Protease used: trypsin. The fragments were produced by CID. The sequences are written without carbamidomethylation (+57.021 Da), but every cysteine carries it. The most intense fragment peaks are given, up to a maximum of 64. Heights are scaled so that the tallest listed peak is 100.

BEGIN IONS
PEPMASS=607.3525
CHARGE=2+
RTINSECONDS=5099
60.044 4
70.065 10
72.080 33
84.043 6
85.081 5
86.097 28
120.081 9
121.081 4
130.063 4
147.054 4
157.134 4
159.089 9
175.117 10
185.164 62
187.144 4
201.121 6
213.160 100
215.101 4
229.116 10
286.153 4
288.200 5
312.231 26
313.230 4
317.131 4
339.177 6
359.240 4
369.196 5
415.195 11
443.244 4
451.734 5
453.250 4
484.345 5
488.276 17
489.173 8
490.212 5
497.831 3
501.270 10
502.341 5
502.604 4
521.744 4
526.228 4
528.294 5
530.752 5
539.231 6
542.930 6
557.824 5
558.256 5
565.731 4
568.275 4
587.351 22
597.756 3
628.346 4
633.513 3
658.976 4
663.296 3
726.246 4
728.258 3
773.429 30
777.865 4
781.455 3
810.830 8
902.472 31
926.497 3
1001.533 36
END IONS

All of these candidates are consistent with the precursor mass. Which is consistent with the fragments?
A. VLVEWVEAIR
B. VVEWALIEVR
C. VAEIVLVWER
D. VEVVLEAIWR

(A)
Matched fragment ions of the b and y series: 14 for A, 2 for B, 2 for C and 3 for D.

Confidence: confident
Annotation:
  175.117 y1
  288.200 y2
  359.240 y3
  488.276 y4
  587.351 y5
  773.429 y6
  902.472 y7
  451.734 y7^2+
  1001.533 y8
  501.270 y8^2+
  557.824 y9^2+
  213.160 b2
  312.231 b3
  926.497 b8
  185.164 a2
  201.121 int VE-CO
  229.116 int VE
  286.153 int WV
  415.195 int VEW
  72.080 immonium V
  84.043 immonium E-H2O
  86.097 immonium L/I
  159.089 immonium W